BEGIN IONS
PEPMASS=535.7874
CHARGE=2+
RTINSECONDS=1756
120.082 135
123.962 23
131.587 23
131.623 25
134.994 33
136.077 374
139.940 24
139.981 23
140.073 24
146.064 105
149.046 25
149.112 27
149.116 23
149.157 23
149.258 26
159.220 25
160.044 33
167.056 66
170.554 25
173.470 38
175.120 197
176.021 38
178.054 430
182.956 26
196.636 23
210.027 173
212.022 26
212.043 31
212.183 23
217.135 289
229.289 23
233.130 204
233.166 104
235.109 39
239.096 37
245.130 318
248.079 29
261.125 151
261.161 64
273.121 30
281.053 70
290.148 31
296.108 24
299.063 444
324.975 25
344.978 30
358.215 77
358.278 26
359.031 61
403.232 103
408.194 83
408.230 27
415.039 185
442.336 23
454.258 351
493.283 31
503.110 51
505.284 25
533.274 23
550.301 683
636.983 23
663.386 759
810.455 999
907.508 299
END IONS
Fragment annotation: y1 +R 175.120 | y2 +D 290.148 | y3 +I 403.232 | y4 +F 550.301 | y5 +I 663.386 | y6 +F 810.455 | y7 +P 907.508 | y7(2+) 454.258 | b2 +YP 261.125 | b3 +F 408.194 | y2-17 273.121 | y4-17 533.274 | a2 233.130 | internal PF-28 217.135 | internal FI-28 233.166 | internal PF 245.130 | internal FI 261.161 | internal PFI 358.215 | internal FIF 408.230 | internal PFIF 505.284 | immonium F 120.082 | immonium Y 136.077
Peptide: YPFIFIDR
Match confidence: high, 99%
PTMs: none | Precursor error: +0.5 ppm | Explained intensity: 68% | Backbone bonds with an ion: 7 of 7 | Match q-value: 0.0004 | From protein: 3-hydroxyacyl-[acyl-carrier-protein] dehydratase (fabZ, Q1Q2X5) | Measured neutral mass: 1069.560 Da

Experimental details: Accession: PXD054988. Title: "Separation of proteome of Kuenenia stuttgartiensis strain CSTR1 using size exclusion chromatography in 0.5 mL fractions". The sample under study is from Candidatus Kuenenia stuttgartensis. Recorded for this sample: run type: fraction series; strain: CSTR1; material: cell extract; extract: size exclusion fraction F18 (0.5 mL); fraction: F18. Protein cleavage by trypsin. Measured on Orbitrap Fusion (HCD).